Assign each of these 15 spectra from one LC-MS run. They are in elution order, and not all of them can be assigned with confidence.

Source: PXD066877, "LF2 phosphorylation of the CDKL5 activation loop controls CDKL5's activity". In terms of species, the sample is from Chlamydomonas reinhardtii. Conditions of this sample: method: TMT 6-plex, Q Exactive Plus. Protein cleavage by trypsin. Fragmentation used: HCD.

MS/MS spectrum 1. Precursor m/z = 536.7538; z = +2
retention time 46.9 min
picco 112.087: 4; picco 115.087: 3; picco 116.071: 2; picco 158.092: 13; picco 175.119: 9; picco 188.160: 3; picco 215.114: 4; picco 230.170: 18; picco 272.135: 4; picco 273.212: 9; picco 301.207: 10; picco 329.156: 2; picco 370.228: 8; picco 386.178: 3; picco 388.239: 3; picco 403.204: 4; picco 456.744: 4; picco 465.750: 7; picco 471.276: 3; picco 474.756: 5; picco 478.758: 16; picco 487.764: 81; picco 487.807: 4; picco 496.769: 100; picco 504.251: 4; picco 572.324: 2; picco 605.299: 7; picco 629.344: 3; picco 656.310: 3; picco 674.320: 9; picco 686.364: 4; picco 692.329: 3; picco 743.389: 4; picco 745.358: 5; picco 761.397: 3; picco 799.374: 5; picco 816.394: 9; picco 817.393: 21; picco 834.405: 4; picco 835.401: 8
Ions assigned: 112.087 is R-NH3 immonium; 158.092 is y1-NH3; 175.119 is y1; 215.114 is y2-NH3; 230.170 is intact tag; 272.135 is y3-NH3; 273.212 is a1; 301.207 is b1; 329.156 is y4-NH3; 370.228 is b2-H3PO4; 386.178 is y5-NH3; 403.204 is y5; 471.276 is b3-H3PO4; 487.764 is precursor-H3PO4²⁺; 504.251 is y6; 572.324 is b4-H3PO4; 605.299 is y7; 629.344 is b5-H3PO4; 674.320 is y8-H3PO4; 686.364 is b6-H3PO4; 743.389 is b7-H3PO4
Likeliest peptide: [+229.1629]-AS[+79.9663]TTGGGGR (fairly confident) / [+229.1629]-AST[+79.9663]TGGGGR (doubtful)
The doubt is over which residue is modified.

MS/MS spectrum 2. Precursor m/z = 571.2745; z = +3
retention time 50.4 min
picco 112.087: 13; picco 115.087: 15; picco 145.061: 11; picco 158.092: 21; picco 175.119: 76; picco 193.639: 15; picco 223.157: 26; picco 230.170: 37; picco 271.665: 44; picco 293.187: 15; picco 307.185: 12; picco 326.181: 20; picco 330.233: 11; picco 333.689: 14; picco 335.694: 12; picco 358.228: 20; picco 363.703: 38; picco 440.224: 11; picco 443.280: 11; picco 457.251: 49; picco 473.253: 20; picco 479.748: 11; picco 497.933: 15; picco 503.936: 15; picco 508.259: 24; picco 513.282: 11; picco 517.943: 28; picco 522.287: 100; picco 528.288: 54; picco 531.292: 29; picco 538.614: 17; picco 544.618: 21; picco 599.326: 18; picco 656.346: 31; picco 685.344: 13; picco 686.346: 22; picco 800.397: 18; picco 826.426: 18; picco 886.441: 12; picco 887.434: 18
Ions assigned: 112.087 is R-NH3 immonium; 145.061 is int. GS; 158.092 is y1-NH3; 175.119 is y1; 193.639 is b1²⁺; 230.170 is intact tag; 271.665 is b3-H3PO4²⁺; 307.185 is b4-H3PO4²⁺; 326.181 is y3-NH3; 335.694 is b5-H3PO4²⁺; 440.224 is y5-NH3; 457.251 is y5; 479.748 is b9-H3PO4²⁺; 508.259 is b10-H3PO4²⁺; 528.288 is y6; 538.614 is precursor-H3PO4³⁺; 599.326 is y7; 656.346 is y8; 800.397 is y10; 887.434 is y11
Likeliest peptide: [+229.1629]-RSS[+79.9663]AGGSGSGAAGGPAR (leaning) / [+229.1629]-RS[+79.9663]SAGGSGSGAAGGPAR (doubtful)
The doubt is over which residue is modified.

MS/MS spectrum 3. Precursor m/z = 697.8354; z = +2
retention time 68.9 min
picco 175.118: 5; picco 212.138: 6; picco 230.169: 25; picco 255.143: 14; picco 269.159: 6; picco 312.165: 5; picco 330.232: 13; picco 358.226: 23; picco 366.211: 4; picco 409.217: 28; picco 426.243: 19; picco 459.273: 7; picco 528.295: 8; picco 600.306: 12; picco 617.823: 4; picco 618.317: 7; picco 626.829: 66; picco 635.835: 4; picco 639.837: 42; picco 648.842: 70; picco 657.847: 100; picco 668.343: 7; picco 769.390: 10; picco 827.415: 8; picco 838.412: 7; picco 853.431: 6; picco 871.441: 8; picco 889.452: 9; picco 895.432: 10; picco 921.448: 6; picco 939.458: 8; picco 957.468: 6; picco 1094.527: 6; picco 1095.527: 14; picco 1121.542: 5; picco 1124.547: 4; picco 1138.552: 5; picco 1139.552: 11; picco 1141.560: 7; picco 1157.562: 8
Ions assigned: 175.118 is y1; 230.169 is intact tag; 255.143 is y2-NH3; 312.165 is y3-NH3; 330.232 is a1; 358.226 is b1; 409.217 is y4-NH3; 426.243 is y4; 459.273 is b2; 528.295 is b3-H3PO4; 648.842 is precursor-H3PO4²⁺; 668.343 is y7; 769.390 is y8; 838.412 is y9-H3PO4; 871.441 is b7-H3PO4; 939.458 is y10-H3PO4
Likeliest peptide: [+229.1629]-QTS[+79.9663]TGGQPGPR (fairly confident)

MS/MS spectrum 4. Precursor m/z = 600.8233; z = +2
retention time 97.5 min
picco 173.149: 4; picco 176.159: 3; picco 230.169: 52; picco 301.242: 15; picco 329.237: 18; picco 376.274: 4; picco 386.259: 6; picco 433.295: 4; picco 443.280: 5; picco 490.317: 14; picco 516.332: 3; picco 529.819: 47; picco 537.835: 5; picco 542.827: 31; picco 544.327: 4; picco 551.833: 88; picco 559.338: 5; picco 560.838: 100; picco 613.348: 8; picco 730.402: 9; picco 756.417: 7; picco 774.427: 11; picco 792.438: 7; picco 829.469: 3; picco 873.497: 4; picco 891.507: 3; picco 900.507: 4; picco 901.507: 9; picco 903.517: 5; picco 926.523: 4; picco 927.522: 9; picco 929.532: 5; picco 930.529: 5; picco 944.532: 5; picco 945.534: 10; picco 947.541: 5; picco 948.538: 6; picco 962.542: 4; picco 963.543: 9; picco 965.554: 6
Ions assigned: 230.169 is intact tag; 301.242 is a1; 329.237 is b1; 376.274 is y1; 386.259 is b2; 433.295 is y2; 443.280 is b3; 490.317 is y3; 516.332 is a4; 544.327 is b4; 551.833 is precursor-H3PO4²⁺; 559.338 is y4-H3PO4; 613.348 is b5-H3PO4; 774.427 is y7-H3PO4
Likeliest peptide: [+229.1629]-VGGTS[+79.9663]GGK[+229.1629] (confident)

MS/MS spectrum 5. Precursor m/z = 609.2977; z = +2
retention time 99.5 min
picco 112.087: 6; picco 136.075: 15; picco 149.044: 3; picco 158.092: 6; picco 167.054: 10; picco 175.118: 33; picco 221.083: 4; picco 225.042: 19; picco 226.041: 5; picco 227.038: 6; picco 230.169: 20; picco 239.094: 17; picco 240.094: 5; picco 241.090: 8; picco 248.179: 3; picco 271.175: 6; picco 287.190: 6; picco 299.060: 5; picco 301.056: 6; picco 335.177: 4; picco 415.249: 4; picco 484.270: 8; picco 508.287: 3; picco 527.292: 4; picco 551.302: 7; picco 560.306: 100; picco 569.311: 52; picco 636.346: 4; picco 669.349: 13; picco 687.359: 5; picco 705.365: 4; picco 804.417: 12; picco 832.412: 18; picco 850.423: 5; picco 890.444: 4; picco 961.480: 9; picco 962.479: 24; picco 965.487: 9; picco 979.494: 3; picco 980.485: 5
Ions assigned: 112.087 is R-NH3 immonium; 136.075 is Y immonium; 158.092 is y1-NH3; 175.118 is y1; 230.169 is intact tag; 271.175 is y2-NH3; 287.190 is b1; 415.249 is b2; 484.270 is b3-H3PO4; 508.287 is y4; 560.306 is precursor-H3PO4²⁺; 636.346 is y5; 669.349 is b5-H3PO4; 705.365 is y6-H3PO4; 832.412 is b6-H3PO4
Likeliest peptide: [+229.1629]-GQS[+79.9663]QGYIR (confident)

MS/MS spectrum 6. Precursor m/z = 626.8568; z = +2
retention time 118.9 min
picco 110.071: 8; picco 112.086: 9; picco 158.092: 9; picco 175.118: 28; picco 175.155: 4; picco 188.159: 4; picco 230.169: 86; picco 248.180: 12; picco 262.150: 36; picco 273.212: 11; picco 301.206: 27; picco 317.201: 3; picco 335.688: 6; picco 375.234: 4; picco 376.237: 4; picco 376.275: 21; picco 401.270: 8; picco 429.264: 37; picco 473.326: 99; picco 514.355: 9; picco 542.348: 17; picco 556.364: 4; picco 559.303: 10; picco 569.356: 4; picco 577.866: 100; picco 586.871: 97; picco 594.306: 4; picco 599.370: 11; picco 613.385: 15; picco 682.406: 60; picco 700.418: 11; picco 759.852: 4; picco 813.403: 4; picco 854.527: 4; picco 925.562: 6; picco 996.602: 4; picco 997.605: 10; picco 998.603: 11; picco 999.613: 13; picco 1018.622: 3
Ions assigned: 230.169 is intact tag; 273.212 is a1; 301.206 is b1; 376.275 is y1; 401.270 is a2; 429.264 is b2; 473.326 is y2; 514.355 is a3; 542.348 is b3; 556.364 is y3-H3PO4; 577.866 is precursor-H3PO4²⁺; 599.370 is b4; 613.385 is y4-H3PO4; 682.406 is b5-H3PO4; 854.527 is y6-H3PO4
Likeliest peptide: [+229.1629]-AQLGT[+79.9663]PK[+229.1629] (confident)

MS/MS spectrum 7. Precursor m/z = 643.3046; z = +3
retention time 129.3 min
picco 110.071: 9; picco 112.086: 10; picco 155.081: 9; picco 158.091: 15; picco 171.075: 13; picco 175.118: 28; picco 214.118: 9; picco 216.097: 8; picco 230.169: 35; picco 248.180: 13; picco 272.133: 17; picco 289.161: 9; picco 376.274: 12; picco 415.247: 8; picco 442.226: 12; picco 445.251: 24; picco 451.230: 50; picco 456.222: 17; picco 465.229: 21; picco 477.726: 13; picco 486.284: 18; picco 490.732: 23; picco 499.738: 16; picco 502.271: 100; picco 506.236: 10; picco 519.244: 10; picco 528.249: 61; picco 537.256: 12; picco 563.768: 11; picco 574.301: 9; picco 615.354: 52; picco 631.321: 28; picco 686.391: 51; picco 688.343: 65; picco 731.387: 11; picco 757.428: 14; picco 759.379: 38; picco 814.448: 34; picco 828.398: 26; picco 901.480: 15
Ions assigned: 112.086 is R-NH3 immonium; 158.091 is y1-NH3; 175.118 is y1; 214.118 is int. GGV; 216.097 is int. SGA; 230.169 is intact tag; 272.133 is y3-NH3; 289.161 is y3; 445.251 is y5; 502.271 is y6; 574.301 is b4; 615.354 is y7; 631.321 is b5; 686.391 is y8; 688.343 is b6; 731.387 is a7; 757.428 is y9; 759.379 is b7; 814.448 is y10; 828.398 is b8-H3PO4; 901.480 is y11
Likeliest peptide: [+229.1629]-TEGGGGAS[+79.9663]TSGAALGGVGGR (fairly confident) / [+229.1629]-TEGGGGAST[+79.9663]SGAALGGVGGR (doubtful)
The doubt is over which residue is modified.

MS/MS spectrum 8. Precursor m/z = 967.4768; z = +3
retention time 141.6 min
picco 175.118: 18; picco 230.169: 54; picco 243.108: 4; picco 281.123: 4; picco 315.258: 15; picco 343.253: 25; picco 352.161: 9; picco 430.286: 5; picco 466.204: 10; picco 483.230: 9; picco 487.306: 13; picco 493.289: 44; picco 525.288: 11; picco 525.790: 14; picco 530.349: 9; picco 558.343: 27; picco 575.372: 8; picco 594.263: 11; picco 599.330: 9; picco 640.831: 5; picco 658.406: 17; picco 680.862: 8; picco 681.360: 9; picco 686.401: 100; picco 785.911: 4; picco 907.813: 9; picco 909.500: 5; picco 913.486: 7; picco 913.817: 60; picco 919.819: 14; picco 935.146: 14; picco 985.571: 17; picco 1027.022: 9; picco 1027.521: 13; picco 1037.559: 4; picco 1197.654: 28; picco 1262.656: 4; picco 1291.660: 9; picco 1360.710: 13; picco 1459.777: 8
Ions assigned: 175.118 is y1; 230.169 is intact tag; 243.108 is int. GAN; 315.258 is a1; 343.253 is b1; 430.286 is b2; 487.306 is b3; 493.289 is y6-CH4SO²⁺; 525.288 is y6²⁺; 525.790 is y6²⁺ M+1; 530.349 is a4; 558.343 is b4; 658.406 is a5; 686.401 is b5; 909.500 is b8-H3PO4; 985.571 is y6-CH4SO; 1037.559 is b10-H3PO4; 1197.654 is y8-CH4SO; 1360.710 is y9-CH4SO; 1459.777 is y10-CH4SO
Likeliest peptide: [+229.1629]-ISGAQPGS[+79.9663]GANQVYPDK[+229.1629]QNM[+15.9949]QR (fairly confident)

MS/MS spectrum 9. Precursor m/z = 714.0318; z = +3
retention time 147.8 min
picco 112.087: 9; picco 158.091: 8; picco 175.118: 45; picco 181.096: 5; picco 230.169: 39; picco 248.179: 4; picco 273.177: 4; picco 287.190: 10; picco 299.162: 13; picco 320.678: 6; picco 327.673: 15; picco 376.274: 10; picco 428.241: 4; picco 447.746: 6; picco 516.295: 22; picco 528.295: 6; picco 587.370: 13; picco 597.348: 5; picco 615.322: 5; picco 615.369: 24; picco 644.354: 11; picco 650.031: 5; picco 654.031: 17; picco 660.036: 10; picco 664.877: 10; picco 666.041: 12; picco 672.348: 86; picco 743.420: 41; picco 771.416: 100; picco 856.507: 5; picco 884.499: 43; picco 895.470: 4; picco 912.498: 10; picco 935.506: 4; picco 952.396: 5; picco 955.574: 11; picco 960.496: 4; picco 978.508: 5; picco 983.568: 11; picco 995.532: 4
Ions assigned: 112.087 is R-NH3 immonium; 158.091 is y1-NH3; 175.118 is y1; 230.169 is intact tag; 273.177 is y4²⁺; 287.190 is b1; 428.241 is y8-H3PO4²⁺; 528.295 is b4; 615.322 is b5; 644.354 is a6; 672.348 is b6; 743.420 is a7; 771.416 is b7; 856.507 is a8; 884.499 is b8; 912.498 is y9-H3PO4; 955.574 is a9; 983.568 is b9
Likeliest peptide: [+229.1629]-GPSGSGVLVM[+15.9949]GGPSS[+79.9663]LTRR (tentative) / [+229.1629]-GPSGSGVLVM[+15.9949]GGPS[+79.9663]SLTRR (doubtful) / [+229.1629]-GPSGSGVLVM[+15.9949]GGPSSLT[+79.9663]RR (doubtful)
The doubt is over which residue is modified.

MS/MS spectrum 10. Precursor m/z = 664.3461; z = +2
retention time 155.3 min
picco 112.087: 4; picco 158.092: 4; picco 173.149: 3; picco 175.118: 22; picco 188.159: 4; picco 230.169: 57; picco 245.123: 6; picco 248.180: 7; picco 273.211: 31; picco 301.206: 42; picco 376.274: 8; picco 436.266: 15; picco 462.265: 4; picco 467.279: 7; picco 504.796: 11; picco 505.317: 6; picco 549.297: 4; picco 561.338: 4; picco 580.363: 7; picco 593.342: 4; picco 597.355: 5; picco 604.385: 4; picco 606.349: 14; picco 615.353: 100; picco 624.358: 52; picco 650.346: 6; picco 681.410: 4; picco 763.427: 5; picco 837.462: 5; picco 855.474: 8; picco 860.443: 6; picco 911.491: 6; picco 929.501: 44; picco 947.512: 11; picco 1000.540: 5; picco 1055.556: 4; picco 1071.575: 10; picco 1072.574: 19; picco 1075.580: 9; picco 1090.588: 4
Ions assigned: 112.087 is R-NH3 immonium; 158.092 is y1-NH3; 175.118 is y1; 230.169 is intact tag; 245.123 is y2-NH3; 273.211 is a1; 301.206 is b1; 462.265 is y4; 467.279 is b3-H3PO4; 549.297 is y5; 580.363 is b4-H3PO4; 615.353 is precursor-H3PO4²⁺; 650.346 is y6; 681.410 is b5-H3PO4; 763.427 is y7; 855.474 is b7-H3PO4; 929.501 is y9-H3PO4
Likeliest peptide: [+229.1629]-APS[+79.9663]ITSSLSR (confident)

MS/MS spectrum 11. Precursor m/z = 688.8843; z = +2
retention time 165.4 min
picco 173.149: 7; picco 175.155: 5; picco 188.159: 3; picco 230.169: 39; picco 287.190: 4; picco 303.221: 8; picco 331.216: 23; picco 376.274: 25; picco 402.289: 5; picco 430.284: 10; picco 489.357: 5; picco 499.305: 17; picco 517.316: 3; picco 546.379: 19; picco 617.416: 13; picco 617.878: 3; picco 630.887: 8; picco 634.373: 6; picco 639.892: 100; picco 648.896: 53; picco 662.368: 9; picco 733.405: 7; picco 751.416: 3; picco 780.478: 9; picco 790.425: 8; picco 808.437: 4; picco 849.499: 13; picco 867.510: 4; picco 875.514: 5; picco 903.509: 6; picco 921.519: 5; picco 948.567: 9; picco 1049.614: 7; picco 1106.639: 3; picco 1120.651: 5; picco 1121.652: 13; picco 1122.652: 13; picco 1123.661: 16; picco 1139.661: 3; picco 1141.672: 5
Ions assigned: 230.169 is intact tag; 303.221 is a1; 331.216 is b1; 376.274 is y1; 402.289 is a2; 430.284 is b2; 489.357 is y2; 499.305 is b3-H3PO4; 546.379 is y3; 617.416 is y4; 639.892 is precursor-H3PO4²⁺; 662.368 is b4-H3PO4; 733.405 is b5-H3PO4; 780.478 is y5; 790.425 is b6-H3PO4; 849.499 is y6-H3PO4; 903.509 is b7-H3PO4; 948.567 is y7-H3PO4
Likeliest peptide: [+229.1629]-TVS[+79.9663]YAGIK[+229.1629] (confident)

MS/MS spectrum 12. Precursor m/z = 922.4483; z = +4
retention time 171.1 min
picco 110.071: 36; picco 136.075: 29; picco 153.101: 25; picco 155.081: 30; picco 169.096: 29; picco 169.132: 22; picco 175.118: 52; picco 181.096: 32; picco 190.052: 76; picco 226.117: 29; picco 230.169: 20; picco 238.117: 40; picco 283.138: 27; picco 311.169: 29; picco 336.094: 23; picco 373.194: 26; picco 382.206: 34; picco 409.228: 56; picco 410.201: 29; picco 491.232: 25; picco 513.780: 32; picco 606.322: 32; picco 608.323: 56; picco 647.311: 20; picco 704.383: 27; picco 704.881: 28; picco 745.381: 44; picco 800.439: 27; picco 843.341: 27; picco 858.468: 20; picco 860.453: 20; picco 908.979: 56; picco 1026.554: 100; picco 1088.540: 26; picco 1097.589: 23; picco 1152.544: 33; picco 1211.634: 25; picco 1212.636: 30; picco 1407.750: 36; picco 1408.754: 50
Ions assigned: 110.071 is H immonium; 136.075 is Y immonium; 155.081 is int. PG; 169.096 is int. AP; 175.118 is y1; 190.052 is b1; 226.117 is int. PQ; 283.138 is int. PGQ; 311.169 is int. PVN; 336.094 is int. T[+79.9663]PG; 373.194 is y6²⁺; 382.206 is int. APVN; 409.228 is y3; 410.201 is int. PPGSA; 491.232 is int. PQAGH; 513.780 is y9²⁺; 606.322 is y11²⁺; 608.323 is y5; 704.383 is y13²⁺; 704.881 is y13²⁺ M+1; 745.381 is y6; 843.341 is b7; 858.468 is y7; 860.453 is y17²⁺; 908.979 is y18²⁺; 1026.554 is y9; 1088.540 is b10-CH4SO; 1097.589 is y10; 1152.544 is b10; 1211.634 is y11; 1212.636 is y11 M+1; 1407.750 is y13; 1408.754 is y13 M+1
Likeliest peptide: [+42.0106]-M[+15.9949]YPQAGHPVLPGQT[+79.9663]PGTPPGSAPVNAPALHAQPHR (tentative) / [+42.0106]-M[+15.9949]YPQAGHPVLPGQTPGT[+79.9663]PPGSAPVNAPALHAQPHR (doubtful)
The doubt is over which residue is modified.

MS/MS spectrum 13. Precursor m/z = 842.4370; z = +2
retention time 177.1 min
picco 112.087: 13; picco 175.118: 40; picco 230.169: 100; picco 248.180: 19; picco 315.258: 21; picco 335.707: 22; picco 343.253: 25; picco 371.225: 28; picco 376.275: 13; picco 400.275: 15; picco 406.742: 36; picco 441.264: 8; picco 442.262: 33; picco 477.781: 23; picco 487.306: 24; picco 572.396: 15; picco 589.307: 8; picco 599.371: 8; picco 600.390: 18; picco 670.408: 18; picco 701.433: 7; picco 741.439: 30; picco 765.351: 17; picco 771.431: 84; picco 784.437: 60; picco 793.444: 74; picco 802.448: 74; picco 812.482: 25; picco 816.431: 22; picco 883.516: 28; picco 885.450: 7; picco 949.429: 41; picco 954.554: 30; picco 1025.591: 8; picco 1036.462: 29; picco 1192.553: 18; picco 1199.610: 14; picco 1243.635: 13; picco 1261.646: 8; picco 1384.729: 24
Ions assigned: 112.087 is R-NH3 immonium; 175.118 is y1; 230.169 is intact tag; 315.258 is a1; 343.253 is b1; 400.275 is b2; 487.306 is b3; 572.396 is a4; 589.307 is y6; 600.390 is b4; 701.433 is b5; 793.444 is precursor-H3PO4²⁺; 816.431 is y9; 885.450 is y10-H3PO4; 1243.635 is y14-H3PO4
Likeliest peptide: [+229.1629]-LGSITS[+79.9663]GGLGQGTAR (confident)

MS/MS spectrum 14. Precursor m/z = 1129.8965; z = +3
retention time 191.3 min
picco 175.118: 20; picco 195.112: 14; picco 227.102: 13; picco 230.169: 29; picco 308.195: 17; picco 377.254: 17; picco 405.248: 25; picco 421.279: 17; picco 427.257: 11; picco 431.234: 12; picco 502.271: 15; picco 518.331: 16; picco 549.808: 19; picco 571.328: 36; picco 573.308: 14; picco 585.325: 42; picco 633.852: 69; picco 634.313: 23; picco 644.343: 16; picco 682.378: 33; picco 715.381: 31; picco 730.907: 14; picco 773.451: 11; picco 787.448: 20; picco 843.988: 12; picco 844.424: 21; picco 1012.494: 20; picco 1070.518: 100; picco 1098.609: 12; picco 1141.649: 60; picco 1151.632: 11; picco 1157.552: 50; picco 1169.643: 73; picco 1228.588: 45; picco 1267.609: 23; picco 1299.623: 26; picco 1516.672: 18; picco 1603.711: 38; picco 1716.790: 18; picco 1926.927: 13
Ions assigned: 175.118 is y1; 195.112 is int. PP; 227.102 is int. PE; 230.169 is intact tag; 308.195 is int. PPI; 405.248 is int. PPPI; 421.279 is int. PPIL; 427.257 is b6-H3PO4²⁺; 431.234 is y4; 502.271 is y5; 518.331 is int. PPPIL; 549.808 is b9-H3PO4²⁺; 573.308 is y6; 585.325 is b10-H3PO4²⁺; 633.852 is b11-H3PO4²⁺; 634.313 is b10²⁺; 644.343 is y7; 682.378 is b12-H3PO4²⁺; 715.381 is y8; 730.907 is b13-H3PO4²⁺; 787.448 is b14-H3PO4²⁺; 843.988 is b15-H3PO4²⁺; 844.424 is y9; 1012.494 is y21²⁺; 1070.518 is y11; 1098.609 is b9-H3PO4; 1157.552 is y12; 1169.643 is b10-H3PO4; 1228.588 is y13; 1267.609 is b10; 1299.623 is y14; 1516.672 is y16; 1603.711 is y17; 1716.790 is y18; 1926.927 is y20
Likeliest peptide: [+229.1629]-T[+79.9663]SPRLSTSGAPPPILSGC[+57.0215]AASPEEAAAAAGQR (tentative) / [+229.1629]-TS[+79.9663]PRLSTSGAPPPILSGC[+57.0215]AASPEEAAAAAGQR (doubtful) / [+229.1629]-TSPRLS[+79.9663]TSGAPPPILSGC[+57.0215]AASPEEAAAAAGQR (doubtful)
The doubt is over which residue is modified.

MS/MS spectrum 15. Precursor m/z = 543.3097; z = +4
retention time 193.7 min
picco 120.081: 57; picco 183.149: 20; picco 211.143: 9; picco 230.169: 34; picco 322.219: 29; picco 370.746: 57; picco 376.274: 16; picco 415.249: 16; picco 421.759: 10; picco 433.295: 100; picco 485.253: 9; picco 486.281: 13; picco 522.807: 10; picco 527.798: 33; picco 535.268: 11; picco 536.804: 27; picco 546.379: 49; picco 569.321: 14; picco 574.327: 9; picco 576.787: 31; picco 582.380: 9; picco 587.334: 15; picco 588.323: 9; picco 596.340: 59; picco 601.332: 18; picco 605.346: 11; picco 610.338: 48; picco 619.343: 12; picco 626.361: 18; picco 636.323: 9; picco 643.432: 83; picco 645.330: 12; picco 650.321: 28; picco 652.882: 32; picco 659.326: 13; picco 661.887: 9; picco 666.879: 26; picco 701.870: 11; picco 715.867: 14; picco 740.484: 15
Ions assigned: 120.081 is F immonium; 183.149 is int. LP-CO; 211.143 is int. LP; 230.169 is intact tag; 322.219 is y4²⁺; 370.746 is y5²⁺; 376.274 is y1; 421.759 is b4-H3PO4²⁺; 433.295 is y2; 485.253 is b3-H3PO4; 486.281 is b5-H3PO4²⁺; 535.268 is b5²⁺; 536.804 is b6-H3PO4²⁺; 546.379 is y3; 576.787 is b6-H2O²⁺; 610.338 is b7-H3PO4²⁺; 643.432 is y4; 650.321 is b7-H2O²⁺; 659.326 is b7²⁺; 666.879 is b8-H3PO4²⁺; 715.867 is b8²⁺; 740.484 is y5
Likeliest peptide: [+229.1629]-EGS[+79.9663]K[+229.1629]ETFLPPLGK[+229.1629] (confident)